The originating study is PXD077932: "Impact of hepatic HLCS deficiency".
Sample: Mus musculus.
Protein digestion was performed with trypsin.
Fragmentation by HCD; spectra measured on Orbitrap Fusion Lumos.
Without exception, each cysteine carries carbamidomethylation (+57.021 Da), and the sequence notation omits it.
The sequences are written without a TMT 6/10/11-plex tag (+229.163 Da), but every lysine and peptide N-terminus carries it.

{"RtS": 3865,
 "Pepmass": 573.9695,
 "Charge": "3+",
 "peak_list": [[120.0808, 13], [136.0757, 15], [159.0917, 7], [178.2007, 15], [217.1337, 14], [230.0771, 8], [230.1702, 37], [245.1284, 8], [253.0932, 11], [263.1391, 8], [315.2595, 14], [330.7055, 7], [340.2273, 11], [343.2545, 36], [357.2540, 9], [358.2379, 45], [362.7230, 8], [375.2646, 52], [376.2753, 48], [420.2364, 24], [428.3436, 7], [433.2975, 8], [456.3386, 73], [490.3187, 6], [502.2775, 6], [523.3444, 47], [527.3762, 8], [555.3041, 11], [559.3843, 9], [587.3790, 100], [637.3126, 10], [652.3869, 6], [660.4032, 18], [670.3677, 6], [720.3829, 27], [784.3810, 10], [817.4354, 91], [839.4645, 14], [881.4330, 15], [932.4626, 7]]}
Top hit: IIMHDPFAM[Oxidation]RPF
Estimated confidence: very high
Modifications: oxidation on M9; Source protein: Phosphoenolpyruvate carboxykinase, cytosolic [GTP] (Pck1, Q9Z2V4); Location: 474-485; Organism: Mus musculus; Measured neutral mass: 1718.887 Da; Peptide ends: one end was not made by the enzyme; Stretches of unproven order: A8-R10, P11-F12
Fragment matches: [(120.0808, "immonium F"), (230.1702, "whole tag"), (245.1284, "y2-H2O"), (253.0932, "int(HD)"), (263.1391, "y2"), (315.2595, "a1"), (343.2545, "b1"), (362.7230, "b4²⁺"), (420.2364, "b5²⁺"), (428.3436, "a2"), (456.3386, "b2"), (502.2775, "y4-CH4SO"), (559.3843, "a3"), (587.3790, "b3"), (637.3126, "y5"), (720.3829, "b10-H2O²⁺"), (784.3810, "y6"), (817.4354, "y7-CH4SO"), (839.4645, "b5"), (881.4330, "y7"), (932.4626, "y8-CH4SO")]